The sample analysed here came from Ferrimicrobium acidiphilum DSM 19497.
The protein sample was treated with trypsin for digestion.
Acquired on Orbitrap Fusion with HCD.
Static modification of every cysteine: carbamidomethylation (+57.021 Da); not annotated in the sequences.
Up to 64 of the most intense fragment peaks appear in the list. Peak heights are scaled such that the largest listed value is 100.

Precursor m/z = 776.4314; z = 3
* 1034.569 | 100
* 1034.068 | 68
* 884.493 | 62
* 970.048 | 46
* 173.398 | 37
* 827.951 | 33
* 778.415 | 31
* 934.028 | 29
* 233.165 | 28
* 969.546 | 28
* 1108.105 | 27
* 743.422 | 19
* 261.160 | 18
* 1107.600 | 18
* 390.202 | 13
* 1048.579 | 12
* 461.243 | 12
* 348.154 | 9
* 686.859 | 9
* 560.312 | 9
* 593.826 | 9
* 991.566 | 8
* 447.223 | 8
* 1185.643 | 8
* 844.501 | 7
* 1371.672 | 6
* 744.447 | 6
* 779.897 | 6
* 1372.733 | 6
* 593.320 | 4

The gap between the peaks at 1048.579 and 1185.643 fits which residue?
Gap: 137.064 | Match: histidine (H) | Residue mass: 137.059

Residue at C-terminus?
Arginine (R)

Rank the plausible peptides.
IFEAVLVALADHGFTPTAIVSR (0.99)

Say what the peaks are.
- 844.501: y8
- 991.566: y9
- 1048.579: y10
- 1185.643: y11
- 593.320: y11++
- 778.415: y15++
- 827.951: y16++
- 884.493: y17++
- 934.028: y18++
- 969.546: y19++
- 1034.068: y20++
- 1107.600: y21++
- 261.160: b2
- 390.202: b3
- 461.243: b4
- 560.312: b5
- 233.165: a2
- 348.154: int FEA
- 447.223: int FEAV
- 970.048: y19++ iso1
- 1034.569: y20++ iso1
- 1108.105: y21++ iso1

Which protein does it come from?
citrate synthase (unknown stereospecificity) (gltA, A0A0D8FQN2), residues 56 to 77.